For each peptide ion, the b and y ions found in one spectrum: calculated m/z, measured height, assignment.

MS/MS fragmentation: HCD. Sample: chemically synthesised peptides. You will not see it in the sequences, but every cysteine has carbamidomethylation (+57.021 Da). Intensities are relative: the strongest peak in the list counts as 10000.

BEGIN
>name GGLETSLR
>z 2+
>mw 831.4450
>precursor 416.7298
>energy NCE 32
   Ion m/z  Abundance      label
   115.050        500         b2
   175.119       4600         y1
   228.134       1600         b3
   288.203        800         y2
   357.177        300         b4
   375.235       1899         y3
   476.283       9199         y4
   605.325      10000         y5
   718.409        900         y6
END

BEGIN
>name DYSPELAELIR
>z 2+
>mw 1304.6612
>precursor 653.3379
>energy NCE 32
   Ion m/z  Abundance      label
   175.119       1100         y1
   279.098       4199         b2
   288.203        500         y2
   366.130       1000         b3
   401.287       1200         y3
   470.777       6201      y8 2+
   514.293        800      y9 2+
   530.330       1801         y4
   601.367       4700         y5
   714.451       6201         y6
   843.493       3401         y7
   940.546      10000         y8
  1027.578       3601         y9
END

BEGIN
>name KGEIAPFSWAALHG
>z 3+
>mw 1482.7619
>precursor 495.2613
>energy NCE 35
   Ion m/z  Abundance      label
   186.124        200         b2
   213.098       9902         y2
   250.147        300      b5 2+
   298.674        700      b6 2+
   315.166        500         b3
   326.182       2000         y3
   327.672        400      y6 2+
   371.188        500      y7 2+
   397.219       2500         y4
   415.724        200      b8 2+
   428.250       1200         b4
   468.257       5698         y5
   493.248        300      y9 2+
   499.287      10000         b5
   596.340       1300         b6
   654.336       1600         y6
   741.368       1600         y7
   743.409       2200         b7
   830.441       1700         b8
   888.436        300         y8
END

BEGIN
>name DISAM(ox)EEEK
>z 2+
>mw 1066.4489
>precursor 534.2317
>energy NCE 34
   Ion m/z  Abundance      label
   147.113       3799         y1
   229.118       2700         b2
   276.155       1000         y2
   316.150        400         b3
   387.187        700         b4
   405.198        800         y3
   420.176        500      y7 2+
   534.241       4199         y4
   681.276       1600         y5
   752.313       1500         y6
   839.345      10000         y7
END

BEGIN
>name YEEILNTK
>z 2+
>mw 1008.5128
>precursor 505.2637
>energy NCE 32
   Ion m/z  Abundance      label
   147.113        900         y1
   248.160       2500         y2
   293.113       5601         b2
   362.203       5000         y3
   422.156       1801         b3
   475.287       5801         y4
   535.240        200         b4
   588.372       3999         y5
   717.414      10000         y6
   846.457       5601         y7
END

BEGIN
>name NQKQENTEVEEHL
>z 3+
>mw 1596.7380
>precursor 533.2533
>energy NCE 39
   Ion m/z  Abundance      label
   132.102        400         y1
   243.109       1801         b2
   269.161      10000         y2
   313.661        300      y5 2+
   314.656        100      b5 2+
   371.204        500         b3
   371.678        200      b6 2+
   398.203       3000         y3
   422.201        100      b7 2+
   499.262        800         b4
   527.246       3601         y4
   626.314       4500         y5
   628.305        800         b5
   678.326        300     y11 2+
   742.348        400         b6
   755.357       1200         y6
   856.405        600         y7
   970.448        200         y8
  1099.490        200         y9
END

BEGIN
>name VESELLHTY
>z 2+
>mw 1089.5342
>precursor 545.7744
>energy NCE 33
   Ion m/z  Abundance      label
   182.081       1100         y1
   229.118       9600         b2
   283.129       1400         y2
   316.150        700         b3
   420.188      10000         y3
   445.193        200         b4
   533.272       2600         y4
   646.356       2500         y5
   775.398       1200         y6
   808.420        200         b7
   862.430       9302         y7
   991.473       3799         y8
END